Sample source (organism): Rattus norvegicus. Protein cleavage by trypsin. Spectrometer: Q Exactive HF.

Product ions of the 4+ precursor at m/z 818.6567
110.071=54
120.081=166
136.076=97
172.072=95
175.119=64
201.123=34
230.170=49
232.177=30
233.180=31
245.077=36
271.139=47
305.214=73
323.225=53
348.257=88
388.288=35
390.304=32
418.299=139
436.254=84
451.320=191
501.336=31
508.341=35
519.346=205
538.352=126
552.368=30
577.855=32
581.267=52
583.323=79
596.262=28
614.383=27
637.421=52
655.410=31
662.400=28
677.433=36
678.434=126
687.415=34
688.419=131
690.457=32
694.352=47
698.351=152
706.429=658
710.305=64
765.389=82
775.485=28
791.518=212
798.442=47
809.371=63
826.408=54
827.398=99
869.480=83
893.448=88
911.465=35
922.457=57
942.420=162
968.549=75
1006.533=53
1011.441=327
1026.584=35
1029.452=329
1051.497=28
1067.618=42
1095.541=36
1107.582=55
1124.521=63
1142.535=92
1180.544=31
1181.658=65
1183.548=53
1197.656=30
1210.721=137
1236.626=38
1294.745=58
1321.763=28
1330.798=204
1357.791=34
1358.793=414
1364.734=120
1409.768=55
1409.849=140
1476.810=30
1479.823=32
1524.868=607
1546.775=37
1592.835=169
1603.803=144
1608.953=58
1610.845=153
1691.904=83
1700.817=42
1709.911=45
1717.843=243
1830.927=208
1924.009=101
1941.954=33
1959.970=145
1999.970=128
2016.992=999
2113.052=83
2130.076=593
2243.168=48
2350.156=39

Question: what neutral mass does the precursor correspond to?
3270.598 Da = 4 × (m/z − 1.00728).

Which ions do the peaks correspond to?
2016.992 = y17 | 2130.076 = y18 | 1029.452 = b6 | 1011.441 = b6-H2O | 1717.843 = y14 | 1830.927 = y15 | 120.081 = immonium F | 942.420 = b5 | 698.351 = b3 | 1959.970 = y16 | 1603.803 = y13 | 1999.970 = y17-NH3 | 827.398 = b4 | 172.072 = int(NG) | 1142.535 = b7 | 436.254 = b1 | 2113.052 = y18-NH3 | 583.323 = b2 | 305.214 = cleaved tag | 175.119 = y1 | 710.305 = y5 | 1124.521 = b7-H2O | 809.371 = y6 | 922.457 = y7 | 2243.168 = y19 | 1700.817 = y14-NH3 | 2350.156 = b18 | 1546.775 = y12 | 245.077 = int(DE) | 201.123 = int(SI) | 1941.954 = y16-H2O | 1180.544 = y9 | 596.262 = y4 | 1051.497 = y8

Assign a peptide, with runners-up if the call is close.
[TMTpro]-MFDEDSILGELNGPLREEIVNFNC[Carbamidomethyl]R
How sure: very strong, 99%

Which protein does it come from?
Potassium/sodium hyperpolarization-activated cyclic nucleotide-gated channel 2 (Hcn2, Q9JKA9), residues 485 to 509.

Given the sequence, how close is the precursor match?
That is an error of +0.1 ppm, since the calculated m/z is 818.6566.

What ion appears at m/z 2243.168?
For m/z 2243.168, the assignment is y19: the last 19 residues (ILGELNGPLREEIVNFNCR), charge 1+.